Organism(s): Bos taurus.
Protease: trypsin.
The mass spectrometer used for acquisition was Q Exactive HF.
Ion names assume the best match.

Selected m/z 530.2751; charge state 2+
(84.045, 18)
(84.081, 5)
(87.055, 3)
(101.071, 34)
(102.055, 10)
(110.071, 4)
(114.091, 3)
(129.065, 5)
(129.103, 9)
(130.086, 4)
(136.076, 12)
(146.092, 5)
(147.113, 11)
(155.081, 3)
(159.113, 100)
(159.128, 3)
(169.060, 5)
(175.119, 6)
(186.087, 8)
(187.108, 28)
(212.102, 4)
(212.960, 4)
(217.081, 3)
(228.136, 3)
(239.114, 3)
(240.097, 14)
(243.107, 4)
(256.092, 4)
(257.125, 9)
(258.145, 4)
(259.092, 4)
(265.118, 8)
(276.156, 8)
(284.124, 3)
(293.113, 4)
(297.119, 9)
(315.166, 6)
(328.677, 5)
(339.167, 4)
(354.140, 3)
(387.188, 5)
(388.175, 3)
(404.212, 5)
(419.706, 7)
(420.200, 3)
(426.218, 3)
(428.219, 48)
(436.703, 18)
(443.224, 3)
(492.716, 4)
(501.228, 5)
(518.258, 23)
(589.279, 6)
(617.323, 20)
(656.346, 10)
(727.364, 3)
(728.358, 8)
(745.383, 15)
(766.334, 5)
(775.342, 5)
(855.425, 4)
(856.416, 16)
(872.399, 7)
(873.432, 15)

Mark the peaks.
84.045: imm. E-H2O | 84.081: imm. K-NH3 | 87.055: imm. N | 101.071: imm. Q | 102.055: imm. E | 129.103: y(1)-H2O | 130.086: y(1)-NH3 | 147.113: y(1) | 159.113: a(2) | 187.108: b(2) | 228.136: int(VQ) | 243.107: int(NQ) | 257.125: int(QQ) | 258.145: y(2)-H2O | 276.156: y(2) | 315.166: b(3) | 387.188: y(3)-NH3 | 404.212: y(3) | 428.219: y(7)-H2O++ | 443.224: b(4) | 501.228: y(4)-NH3 | 518.258: y(4) | 617.323: y(5) | 727.364: y(6)-H2O | 728.358: y(6)-NH3 | 745.383: y(6) | 855.425: y(7)-H2O | 856.416: y(7)-NH3 | 873.432: y(7)

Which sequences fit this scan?
SVQQVNQEK (confidence 99%)

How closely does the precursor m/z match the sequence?
We calculate m/z 530.2751, so the error is 0.0 ppm.

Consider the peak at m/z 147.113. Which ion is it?
m/z 147.113 is due to y(1), that is, the last residue (K), charge 1+.

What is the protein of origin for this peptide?
DNA repair protein RAD50 (RAD50, G3X6W2), residues 824 to 832.

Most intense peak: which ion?
The peak at m/z 159.113 belongs to a(2), i.e. the first 2 residues (SV), charge 1+, minus CO.